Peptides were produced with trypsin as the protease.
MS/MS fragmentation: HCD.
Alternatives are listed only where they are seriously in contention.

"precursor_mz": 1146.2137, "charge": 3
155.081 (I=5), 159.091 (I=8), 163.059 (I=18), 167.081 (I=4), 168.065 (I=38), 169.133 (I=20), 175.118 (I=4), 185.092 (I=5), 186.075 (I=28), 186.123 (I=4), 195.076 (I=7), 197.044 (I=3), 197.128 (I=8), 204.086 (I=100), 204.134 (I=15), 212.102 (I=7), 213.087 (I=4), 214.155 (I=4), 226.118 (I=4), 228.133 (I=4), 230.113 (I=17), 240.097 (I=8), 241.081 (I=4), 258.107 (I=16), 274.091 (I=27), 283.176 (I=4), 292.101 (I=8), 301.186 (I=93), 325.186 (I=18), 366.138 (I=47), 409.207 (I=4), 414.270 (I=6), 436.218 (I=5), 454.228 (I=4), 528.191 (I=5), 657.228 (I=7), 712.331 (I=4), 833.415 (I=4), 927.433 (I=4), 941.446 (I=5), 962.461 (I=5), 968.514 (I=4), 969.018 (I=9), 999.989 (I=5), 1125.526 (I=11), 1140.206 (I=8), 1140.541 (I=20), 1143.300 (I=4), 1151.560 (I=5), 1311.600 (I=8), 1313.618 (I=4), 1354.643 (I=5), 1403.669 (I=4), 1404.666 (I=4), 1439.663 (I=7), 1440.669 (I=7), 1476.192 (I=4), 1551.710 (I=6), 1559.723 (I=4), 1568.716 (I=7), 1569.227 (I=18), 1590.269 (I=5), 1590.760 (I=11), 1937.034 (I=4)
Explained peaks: 204.134 [y2 +GK] | 301.186 [y3 +P] | 414.270 [y4 +I] | 833.415 [y8] | 962.461 [y9 +E] | 1125.526 [y10 +Y] | 1311.600 [y11 +W] | 1439.663 [y12 +Q] | 1354.643 [y24^2] | 1590.269 [y28^2] | 258.107 [b2 +QE] | 454.228 [b4 +PV] | 1568.716 [b27^2] | 186.123 [y2-H2O] | 283.176 [y3-H2O] | 240.097 [b2-H2O] | 241.081 [b2-NH3] | 436.218 [b4-H2O] | 712.331 [b6-NH3] | 941.446 [b17-NH3^2] | 1559.723 [b27-H2O^2] | 230.113 [a2] | 1140.206 [precursor-H2O^3] | 1140.541 [precursor-NH3^3] | 228.133 [internal IGG] | 325.186 [internal PVQ] | 159.091 [imm. W] | 1440.669 [y12 13C] | 1569.227 [b27^2 13C] | 1590.760 [y28^2 13C]
Peptide matches:
* QEPVQFGEIGGHTQINYVQWYEC[Carbamidomethyl]GTTIPGK (probable, 90%)
Mass error: -0.0 ppm
Intensity explained: 45%
Precursor neutral mass: 3435.619 Da